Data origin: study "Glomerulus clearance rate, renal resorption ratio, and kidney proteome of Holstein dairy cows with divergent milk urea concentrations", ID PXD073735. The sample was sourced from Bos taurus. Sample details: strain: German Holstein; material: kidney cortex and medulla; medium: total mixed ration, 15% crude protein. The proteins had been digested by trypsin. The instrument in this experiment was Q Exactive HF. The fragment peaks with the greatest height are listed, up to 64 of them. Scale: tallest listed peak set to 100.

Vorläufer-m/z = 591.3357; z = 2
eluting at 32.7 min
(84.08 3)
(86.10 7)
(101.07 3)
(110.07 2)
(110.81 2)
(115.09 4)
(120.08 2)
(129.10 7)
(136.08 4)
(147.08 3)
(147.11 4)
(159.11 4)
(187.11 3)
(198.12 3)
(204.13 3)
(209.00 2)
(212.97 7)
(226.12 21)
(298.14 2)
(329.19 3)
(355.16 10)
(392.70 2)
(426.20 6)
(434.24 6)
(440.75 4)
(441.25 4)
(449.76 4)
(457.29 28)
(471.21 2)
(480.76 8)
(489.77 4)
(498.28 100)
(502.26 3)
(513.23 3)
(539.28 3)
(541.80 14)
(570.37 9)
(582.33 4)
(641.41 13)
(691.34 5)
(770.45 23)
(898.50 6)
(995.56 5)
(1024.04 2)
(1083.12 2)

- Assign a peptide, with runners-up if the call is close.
  VSPQEALPGRK (0.99)

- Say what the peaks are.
  immonium K-NH3 84.08
immonium L/I 86.10
immonium Q 101.07
y1-H2O 129.10
y1 147.11
a2 159.11
b2 187.11
PQ-CO internal 198.12
PQ internal 226.12
PQE internal 355.16
PQEA internal 426.20
y8-H2O++ 440.75
y8-NH3++ 441.25
y8++ 449.76
y4 457.29
y9-NH3++ 489.77
y9++ 498.28
PQEAL internal 539.28
y10++ 541.80
y5 570.37
prec-H2O++ 582.33
y6 641.41
y7 770.45
y8 898.50
y9 995.56

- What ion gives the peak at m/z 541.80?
  m/z 541.80 is y10++: the last 10 residues (SPQEALPGRK), charge 2+.

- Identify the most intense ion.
  The identity of the m/z 498.28 peak is y9++: the last 9 residues (PQEALPGRK), charge 2+.

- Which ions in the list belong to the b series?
  b2.

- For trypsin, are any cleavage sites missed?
  1: after R10.